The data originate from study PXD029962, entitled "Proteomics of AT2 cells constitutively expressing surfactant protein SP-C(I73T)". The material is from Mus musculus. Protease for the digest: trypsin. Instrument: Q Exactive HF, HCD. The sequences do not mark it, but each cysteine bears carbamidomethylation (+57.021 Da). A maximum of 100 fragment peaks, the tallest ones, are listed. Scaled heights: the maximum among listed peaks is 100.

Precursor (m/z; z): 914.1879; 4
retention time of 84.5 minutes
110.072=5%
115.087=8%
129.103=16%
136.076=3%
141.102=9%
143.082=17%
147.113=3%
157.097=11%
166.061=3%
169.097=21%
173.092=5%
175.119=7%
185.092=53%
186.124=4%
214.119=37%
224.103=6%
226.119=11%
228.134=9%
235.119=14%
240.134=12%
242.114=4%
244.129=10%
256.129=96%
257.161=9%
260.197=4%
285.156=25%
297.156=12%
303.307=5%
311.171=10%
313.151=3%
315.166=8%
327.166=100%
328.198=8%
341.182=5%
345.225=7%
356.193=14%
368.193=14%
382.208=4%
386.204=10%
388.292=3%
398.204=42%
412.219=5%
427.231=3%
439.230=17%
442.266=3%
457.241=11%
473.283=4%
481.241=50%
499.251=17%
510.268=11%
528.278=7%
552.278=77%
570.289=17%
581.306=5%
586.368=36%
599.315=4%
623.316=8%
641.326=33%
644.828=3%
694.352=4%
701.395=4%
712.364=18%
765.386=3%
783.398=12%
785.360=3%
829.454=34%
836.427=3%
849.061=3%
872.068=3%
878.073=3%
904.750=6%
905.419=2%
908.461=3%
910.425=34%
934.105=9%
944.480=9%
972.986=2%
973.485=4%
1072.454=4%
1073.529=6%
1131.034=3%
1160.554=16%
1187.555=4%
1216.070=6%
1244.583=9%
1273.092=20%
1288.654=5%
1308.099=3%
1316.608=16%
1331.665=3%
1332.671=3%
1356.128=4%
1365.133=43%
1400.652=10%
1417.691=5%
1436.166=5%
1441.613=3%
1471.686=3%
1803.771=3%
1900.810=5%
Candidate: [+42.0106]-AAAAATAAAAAAPSGGGGGGEEERLEEKSEDQDLQGLR 99%
Mods: acetylation on the N-terminus | Chemical formula: C148H241N47O61 | Share of listed intensity explained: 83% | Bond coverage: 29 of 37 | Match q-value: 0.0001 | Order not shown by the fragments: A1-A2, G18-E22, R24-E26, G36-L37
Matched peaks:
| m/z | ion |
|---|---|
| 175.119 | y1 |
| 345.225 | y3 |
| 473.283 | y4 |
| 586.368 | y5 |
| 701.395 | y6 |
| 829.454 | y7 |
| 944.480 | y8 |
| 1073.529 | y9 |
| 1160.554 | y10 |
| 1288.654 | y11 |
| 644.828 | y11^2 |
| 1417.691 | y12 |
| 908.461 | y15^2 |
| 972.986 | y16^2 |
| 1187.555 | y21^2 |
| 1216.070 | y22^2 |
| 1244.583 | y23^2 |
| 1273.092 | y24^2 |
| 849.061 | y24^3 |
| 1316.608 | y25^2 |
| 878.073 | y25^3 |
| 1365.133 | y26^2 |
| 910.425 | y26^3 |
| 1400.652 | y27^2 |
| 934.105 | y27^3 |
| 1436.166 | y28^2 |
| 1471.686 | y29^2 |
| 185.092 | b2 |
| 256.129 | b3 |
| 327.166 | b4 |
| 398.204 | b5 |
| 499.251 | b6 |
| 570.289 | b7 |
| 641.326 | b8 |
| 712.364 | b9 |
| 783.398 | b10 |
| 328.198 | y3-NH3 |
| 1308.099 | y25-NH3^2 |
| 1356.128 | y26-H2O^2 |
| 481.241 | b6-H2O |
| 552.278 | b7-H2O |
| 623.316 | b8-H2O |
| 694.352 | b9-H2O |
| 765.386 | b10-H2O |
| 836.427 | b11-H2O |
| 157.097 | a2 |
| 228.134 | a3 |
| 115.087 | int AA-CO |
| 141.102 | int AP-CO |
| 143.082 | int AA |
| 169.097 | int AP |
| 173.092 | int AT |
| 214.119 | int AAA |
| 224.103 | int PSG-H2O |
| 226.119 | int AAT-H2O |
| 240.134 | int AAP |
| 242.114 | int PSG |
| 244.129 | int AAT |
| 285.156 | int AAAA |
| 311.171 | int AAAP |
| 313.151 | int APSG |
| 315.166 | int AAAT |
| 528.278 | int EERL |
| 973.485 | y16^2 isotope |